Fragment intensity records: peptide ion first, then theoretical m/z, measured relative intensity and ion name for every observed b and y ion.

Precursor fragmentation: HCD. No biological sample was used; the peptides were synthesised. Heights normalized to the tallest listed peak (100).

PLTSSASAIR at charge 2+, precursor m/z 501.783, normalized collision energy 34
175.119: 42 <y1>; 211.144: 25 <b2>; 288.203: 13 <y2>; 312.192: 5 <b3>
359.240: 1 <y3>; 399.224: 1 <b4>; 446.272: 5 <y4>; 517.309: 12 <y5>
604.341: 18 <y6>; 691.373: 35 <y7>; 792.421: 100 <y8>; 905.505: 30 <y9>

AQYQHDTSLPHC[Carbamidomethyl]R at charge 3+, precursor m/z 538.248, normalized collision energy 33
175.119: 7 <y1>; 200.103: 22 <b2>; 236.608: 9 <y3++>; 285.134: 37 <y4++>
335.150: 10 <y2>; 341.676: 1 <y5++>; 363.166: 3 <b3>; 385.192: 1 <y6++>
422.683: 1 <b7++>; 435.716: 1 <y7++>; 466.199: 1 <b8++>; 472.209: 21 <y3>
491.225: 1 <b4>; 493.230: 1 <y8++>; 561.759: 24 <y9++>; 569.261: 100 <y4>
571.267: 4 <b10++>; 625.788: 1 <y10++>; 628.284: 2 <b5>; 682.345: 7 <y5>
707.320: 11 <y11++>; 743.311: 3 <b6>; 769.377: 9 <y6>; 844.358: 3 <b7>
870.425: 13 <y7>; 931.390: 11 <b8>; 985.452: 18 <y8>; 1044.474: 3 <b9>
1122.511: 8 <y9>

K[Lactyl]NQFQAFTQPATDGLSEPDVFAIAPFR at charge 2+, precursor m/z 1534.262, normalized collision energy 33
175.119: 25 <y1>; 315.166: 62 <b2>; 322.187: 7 <y2>; 419.240: 57 <y3>
443.225: 71 <b3>; 490.277: 73 <y4>; 590.293: 34 <b4>; 603.361: 16 <y5>
674.398: 27 <y6>; 718.352: 20 <b5>; 789.389: 23 <b6>; 821.467: 24 <y7>
920.535: 67 <y8>; 936.457: 12 <b7>; 1035.562: 5 <y9>; 1037.505: 8 <b8>
1132.615: 100 <y10>; 1165.564: 10 <b9>; 1261.658: 14 <y11>; 1348.690: 44 <y12>
1518.795: 59 <y14>; 1633.822: 18 <y15>; 1734.870: 15 <y16>; 1902.960: 86 <y18>

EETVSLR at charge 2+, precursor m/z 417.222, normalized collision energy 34
175.119: 31 <y1>; 237.655: 1 <y4++>; 259.092: 5 <b2>; 288.179: 1 <y5++>
288.203: 11 <y2>; 360.140: 1 <b3>; 375.235: 100 <y3>; 474.303: 32 <y4>
546.241: 1 <b5>; 575.351: 52 <y5>; 704.394: 5 <y6>

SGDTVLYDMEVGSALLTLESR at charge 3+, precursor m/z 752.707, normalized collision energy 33
145.061: 14 <b2>; 175.119: 97 <y1>; 260.088: 18 <b3>; 262.151: 29 <y2>
361.135: 24 <b4>; 391.194: 18 <y3>; 460.204: 20 <b5>; 504.278: 50 <y4>
573.288: 16 <b6>; 605.325: 100 <y5>; 718.409: 76 <y6>; 736.351: 14 <b7>
831.493: 46 <y7>; 989.563: 15 <y9>; 1046.584: 51 <y10>

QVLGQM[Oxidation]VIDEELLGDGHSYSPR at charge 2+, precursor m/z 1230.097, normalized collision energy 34
175.119: 32 <y1>; 228.134: 26 <b2>; 272.172: 27 <y2>; 341.218: 15 <b3>
359.204: 20 <y3>; 398.240: 12 <b4>; 609.299: 25 <y5>; 772.402: 13 <b7>
803.379: 100 <y7>; 975.428: 48 <y9>; 1088.512: 28 <y10>; 1201.596: 39 <y11>
1330.639: 21 <y12>; 1459.681: 29 <y13>; 1574.708: 45 <y14>; 1687.792: 43 <y15>

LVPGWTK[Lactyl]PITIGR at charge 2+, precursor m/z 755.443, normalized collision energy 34
175.119: 8 <y1>; 213.160: 3 <b2>; 232.140: 7 <y2>; 328.708: 1 <y6++>
345.224: 4 <y3>; 428.766: 2 <y7++>; 446.272: 8 <y4>; 559.356: 3 <y5>
572.330: 4 <y9++>; 649.367: 35 <y11++>; 656.409: 100 <y6>; 856.525: 30 <y7>
957.573: 47 <y8>; 1143.652: 10 <y9>; 1200.674: 25 <y10>; 1297.726: 29 <y11>

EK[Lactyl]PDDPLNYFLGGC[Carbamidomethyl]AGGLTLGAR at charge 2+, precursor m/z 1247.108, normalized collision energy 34
175.119: 91 <y1>; 303.178: 63 <y3>; 330.166: 75 <b2>; 416.262: 37 <y4>
516.766: 47 <y11++>; 517.309: 49 <y5>; 687.415: 25 <y7>; 744.436: 74 <y8>
815.473: 66 <y9>; 1032.526: 70 <y11>; 1089.547: 100 <y12>

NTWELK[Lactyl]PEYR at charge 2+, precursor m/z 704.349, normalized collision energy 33
175.119: 30 <y1>; 216.098: 21 <b2>; 338.182: 33 <y2>; 382.701: 1 <y5++>
402.177: 11 <b3>; 467.225: 3 <y3>; 531.220: 8 <b4>; 564.278: 100 <y4>
764.394: 49 <y5>; 844.420: 1 <b6>; 877.478: 70 <y6>; 1006.520: 78 <y7>
1192.600: 42 <y8>

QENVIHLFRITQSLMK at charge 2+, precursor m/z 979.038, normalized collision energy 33
147.113: 1 <y1>; 258.108: 1 <b2>; 372.151: 100 <b3>; 471.220: 41 <b4>
606.328: 1 <y5>; 1486.856: 24 <y12>; 1585.925: 3 <y13>